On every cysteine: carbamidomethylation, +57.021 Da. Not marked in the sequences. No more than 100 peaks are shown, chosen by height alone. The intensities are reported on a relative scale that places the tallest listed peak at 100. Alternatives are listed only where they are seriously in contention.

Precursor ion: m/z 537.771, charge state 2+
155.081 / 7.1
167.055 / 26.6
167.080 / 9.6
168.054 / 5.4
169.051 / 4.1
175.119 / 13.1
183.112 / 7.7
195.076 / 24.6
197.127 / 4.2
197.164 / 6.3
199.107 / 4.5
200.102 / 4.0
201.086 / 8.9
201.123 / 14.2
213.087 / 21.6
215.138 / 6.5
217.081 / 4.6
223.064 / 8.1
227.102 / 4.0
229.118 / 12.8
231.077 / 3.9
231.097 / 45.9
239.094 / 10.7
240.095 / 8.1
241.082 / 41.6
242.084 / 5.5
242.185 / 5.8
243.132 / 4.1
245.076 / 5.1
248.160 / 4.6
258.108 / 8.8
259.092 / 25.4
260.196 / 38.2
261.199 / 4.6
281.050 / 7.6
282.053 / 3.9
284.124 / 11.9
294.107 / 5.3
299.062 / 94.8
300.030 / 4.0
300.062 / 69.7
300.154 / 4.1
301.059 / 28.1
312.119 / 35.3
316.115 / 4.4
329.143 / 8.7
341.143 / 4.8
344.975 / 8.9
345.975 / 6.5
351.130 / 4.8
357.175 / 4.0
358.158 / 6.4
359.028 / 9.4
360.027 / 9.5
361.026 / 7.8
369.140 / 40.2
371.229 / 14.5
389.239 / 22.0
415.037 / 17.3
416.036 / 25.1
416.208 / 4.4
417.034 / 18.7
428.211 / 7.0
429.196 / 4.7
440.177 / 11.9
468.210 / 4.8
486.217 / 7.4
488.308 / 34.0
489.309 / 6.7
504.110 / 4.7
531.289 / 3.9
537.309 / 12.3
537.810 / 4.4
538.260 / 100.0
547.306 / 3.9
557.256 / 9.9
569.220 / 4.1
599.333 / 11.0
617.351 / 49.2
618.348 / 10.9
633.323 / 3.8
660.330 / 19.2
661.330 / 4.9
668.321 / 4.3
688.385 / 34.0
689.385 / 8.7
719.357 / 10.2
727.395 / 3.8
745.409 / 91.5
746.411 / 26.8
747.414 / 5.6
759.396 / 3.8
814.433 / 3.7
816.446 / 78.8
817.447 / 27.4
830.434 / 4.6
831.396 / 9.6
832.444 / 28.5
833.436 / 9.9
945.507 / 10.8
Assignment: EEAGAEVELK
Estimated confidence: confident, 99%
Modifications: none | Elemental formula: C45H75N11O19 | Share of listed intensity explained: 48% | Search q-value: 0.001 | Protein match: Large ribosomal subunit protein bL12 (rplL, P0A466) | Location: 119-128 | Species: Aquifex aeolicus | Precursor neutral mass: 1073.527 Da | Order not fixed by the main ion series: L9-K10
What each peak is:
200.102: int AGA
201.086: int EA
201.123: int EV-28
215.138: int EL-28
229.118: int EV
231.097: a2
241.082: b2-18
242.084: b2-18 iso1
242.185: y2-18
243.132: int EL
258.108: int EAG
259.092: b2
260.196: y2
261.199: y2 iso1
300.154: int AEV
312.119: b3-18
329.143: int EAGA
357.175: int GAEV
358.158: int EVE
369.140: b4-18
371.229: y3-18
389.239: y3
429.196: int AEVE
440.177: b5-18
488.308: y4
489.309: y4 iso1
569.220: b6-18
599.333: y5-18
617.351: y5
688.385: y6
689.385: y6 iso1
727.395: y7-18
745.409: y7
746.411: y7 iso1
747.414: y7 iso2
816.446: y8
817.447: y8 iso1

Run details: The sample under study is from Aquifex aeolicus. Sample conditions: strain: VF5; material: cells; medium: SME mineral medium with thiosulfate under H2/CO2; time: late exponential phase; extract: total protein extract (5% SDS), S-Trap digestion. Digestion enzyme: trypsin. Acquisition details: instrument Q Exactive, fragmentation HCD.